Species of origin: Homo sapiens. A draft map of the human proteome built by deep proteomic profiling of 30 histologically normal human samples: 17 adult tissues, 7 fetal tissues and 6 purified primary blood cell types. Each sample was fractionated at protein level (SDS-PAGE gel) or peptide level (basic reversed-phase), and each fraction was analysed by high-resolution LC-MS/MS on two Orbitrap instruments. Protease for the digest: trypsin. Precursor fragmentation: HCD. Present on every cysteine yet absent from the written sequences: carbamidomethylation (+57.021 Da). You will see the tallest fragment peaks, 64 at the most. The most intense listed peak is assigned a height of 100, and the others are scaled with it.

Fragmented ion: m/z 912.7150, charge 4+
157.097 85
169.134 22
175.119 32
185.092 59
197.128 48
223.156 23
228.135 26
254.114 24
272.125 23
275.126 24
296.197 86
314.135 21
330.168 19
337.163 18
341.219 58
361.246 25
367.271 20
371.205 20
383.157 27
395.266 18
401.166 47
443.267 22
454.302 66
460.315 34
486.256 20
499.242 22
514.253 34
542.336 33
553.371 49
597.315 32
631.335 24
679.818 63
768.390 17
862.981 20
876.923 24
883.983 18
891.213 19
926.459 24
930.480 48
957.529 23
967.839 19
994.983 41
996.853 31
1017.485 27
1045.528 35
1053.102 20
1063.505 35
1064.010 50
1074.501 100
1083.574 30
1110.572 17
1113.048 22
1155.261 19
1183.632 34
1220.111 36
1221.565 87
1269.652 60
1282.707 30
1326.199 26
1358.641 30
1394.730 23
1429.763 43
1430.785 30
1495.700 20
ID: SPSELFAQHIVTIVHHVKEHHFGSSGMTLHER, firm, 99%
PTMs: none; Theoretical neutral mass: 3646.8216 Da; Mass error: +2.6 ppm; Cleavages seen: 19 of 31; Source protein: Thyroid hormone receptor-associated protein 3 (THRAP3, Q9Y2W1); Protein positions: 622-653; Protein's organism: Homo sapiens; Neutral mass: 3646.831 Da; Order not shown by the fragments: S1-P2, F6-Q8, T12-I13, K18-E19, S24-E31
Marked peaks:
y1: 175.119
y9: 1017.485
y10: 1074.501
y11: 1221.565
y12: 1358.641
y12++: 679.818
y13: 1495.700
y15++: 876.923
y16++: 926.459
y17++: 994.983
y18++: 1063.505
y19++: 1113.048
y21++: 1220.111
y22++: 1269.652
y23++: 1326.199
y24++: 1394.730
y27+++: 1045.528
y30+++: 1155.261
b2: 185.092
b3: 272.125
b4: 401.166
b5: 514.253
b9++: 499.242
b10: 1110.572
y6-H2O: 768.390
b3-H2O: 254.114
b4-H2O: 383.157
a2: 157.097
a5: 486.256
internal HH: 275.126
internal PSE: 314.135
internal SEL: 330.168
internal AQH: 337.163
y18++ 13C: 1064.010